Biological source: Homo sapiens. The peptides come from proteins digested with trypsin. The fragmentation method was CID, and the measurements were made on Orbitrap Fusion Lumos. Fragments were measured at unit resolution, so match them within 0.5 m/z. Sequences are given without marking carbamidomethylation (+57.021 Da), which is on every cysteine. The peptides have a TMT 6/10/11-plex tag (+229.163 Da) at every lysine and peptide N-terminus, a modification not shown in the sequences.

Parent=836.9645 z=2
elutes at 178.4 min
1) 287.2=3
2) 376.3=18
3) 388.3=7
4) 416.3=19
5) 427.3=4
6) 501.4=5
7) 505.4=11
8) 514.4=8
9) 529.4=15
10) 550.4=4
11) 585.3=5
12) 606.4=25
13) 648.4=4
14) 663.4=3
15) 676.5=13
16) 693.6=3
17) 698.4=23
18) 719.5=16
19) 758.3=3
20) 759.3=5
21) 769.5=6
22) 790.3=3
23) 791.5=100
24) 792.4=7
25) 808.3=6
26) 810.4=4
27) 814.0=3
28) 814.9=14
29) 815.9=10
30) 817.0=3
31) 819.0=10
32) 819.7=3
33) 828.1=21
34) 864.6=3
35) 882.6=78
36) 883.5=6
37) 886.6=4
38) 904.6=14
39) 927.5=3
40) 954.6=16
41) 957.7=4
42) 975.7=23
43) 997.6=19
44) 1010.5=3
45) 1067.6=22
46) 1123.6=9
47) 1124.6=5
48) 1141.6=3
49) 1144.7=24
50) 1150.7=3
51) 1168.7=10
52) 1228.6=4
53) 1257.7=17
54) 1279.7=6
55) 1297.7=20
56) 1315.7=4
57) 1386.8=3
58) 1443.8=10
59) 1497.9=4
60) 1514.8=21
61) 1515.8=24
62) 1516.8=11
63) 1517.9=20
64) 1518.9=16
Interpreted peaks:
376.3 y1 +K
505.4 y2 +E
606.4 y3 +T
719.5 y4 +L
882.6 y5 +Y
997.6 y6 +D
1144.7 y7 +F
1257.7 y8 +L
1386.8 y9 +E
287.2 b1 +G
416.3 b2 +E
529.4 b3 +L
676.5 b4 +F
791.5 b5 +D
954.6 b6 +Y
1067.6 b7 +L
1168.7 b8 +T
1297.7 b9 +E
864.6 y5-H2O
1150.7 b8-H2O
1279.7 b9-H2O
388.3 a2
501.4 a3
648.4 a4
828.1 precursor-H2O^2
792.4 b5 M+1
883.5 y5 M+1
Ranking:
1) GELFDYLTEK 0.99
Mods: only the fixed ones
Monoisotopic mass: 1671.9125 Da
Precursor mass error: +1.1 ppm
Cleavages seen: 9 of 9
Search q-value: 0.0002
Order not shown by the fragments: none